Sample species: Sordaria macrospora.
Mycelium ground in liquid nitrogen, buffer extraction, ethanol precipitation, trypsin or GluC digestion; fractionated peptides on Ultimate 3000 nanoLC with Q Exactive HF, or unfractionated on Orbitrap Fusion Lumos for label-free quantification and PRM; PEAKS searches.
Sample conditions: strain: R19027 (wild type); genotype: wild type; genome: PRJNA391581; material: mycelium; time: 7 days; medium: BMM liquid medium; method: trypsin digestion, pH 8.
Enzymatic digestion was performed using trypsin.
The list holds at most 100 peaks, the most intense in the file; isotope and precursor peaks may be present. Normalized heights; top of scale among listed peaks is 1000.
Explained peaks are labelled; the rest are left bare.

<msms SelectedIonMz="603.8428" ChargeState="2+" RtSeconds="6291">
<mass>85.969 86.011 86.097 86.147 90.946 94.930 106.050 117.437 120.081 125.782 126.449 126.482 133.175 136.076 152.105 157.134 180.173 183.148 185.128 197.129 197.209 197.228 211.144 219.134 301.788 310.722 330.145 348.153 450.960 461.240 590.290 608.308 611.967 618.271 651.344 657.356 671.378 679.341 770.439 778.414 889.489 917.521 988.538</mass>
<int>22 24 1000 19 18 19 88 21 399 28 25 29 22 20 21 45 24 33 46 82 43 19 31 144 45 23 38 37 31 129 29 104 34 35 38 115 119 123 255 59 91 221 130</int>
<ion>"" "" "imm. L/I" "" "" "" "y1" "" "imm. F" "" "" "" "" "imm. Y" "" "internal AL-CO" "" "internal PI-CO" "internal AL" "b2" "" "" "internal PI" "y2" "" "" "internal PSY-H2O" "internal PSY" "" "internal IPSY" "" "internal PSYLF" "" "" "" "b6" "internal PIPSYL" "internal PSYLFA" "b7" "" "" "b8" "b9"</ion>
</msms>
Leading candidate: VPIPSYLFALS, confident, 98%
Mass error: +1.2 ppm | Explained intensity: 81% | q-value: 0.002 | Termini: one end was not made by the enzyme | Order not shown by the fragments: V1-P2, I3-Y6